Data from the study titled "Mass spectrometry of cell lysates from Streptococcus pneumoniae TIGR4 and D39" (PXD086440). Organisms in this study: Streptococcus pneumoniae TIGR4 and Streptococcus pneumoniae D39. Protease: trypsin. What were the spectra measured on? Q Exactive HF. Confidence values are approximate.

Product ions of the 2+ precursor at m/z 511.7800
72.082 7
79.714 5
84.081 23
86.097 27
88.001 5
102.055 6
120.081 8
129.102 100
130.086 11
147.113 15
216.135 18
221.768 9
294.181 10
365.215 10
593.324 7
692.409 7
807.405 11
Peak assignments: 147.113 (y1) | 294.181 (y2) | 365.215 (y3) | 593.324 (y5) | 692.409 (y6) | 216.135 (b2) | 129.102 (y1-H2O) | 130.086 (y1-NH3) | 72.082 (Imm-V) | 84.081 (Imm-K-NH3) | 102.055 (Imm-E) | 120.081 (Imm-F)
Candidate: SKDVVEAFK, 99%
Molecular formula: C46H75N11O15 | Intensity explained: 80% | Backbone bonds with an ion: 6 of 8 | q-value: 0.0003 | Source protein: Tagatose-6-phosphate kinase (SP_0876, A0A0H2UPP9) | Precursor neutral mass: 1021.545 Da | Order taken from the database: S1-K2, V5-E6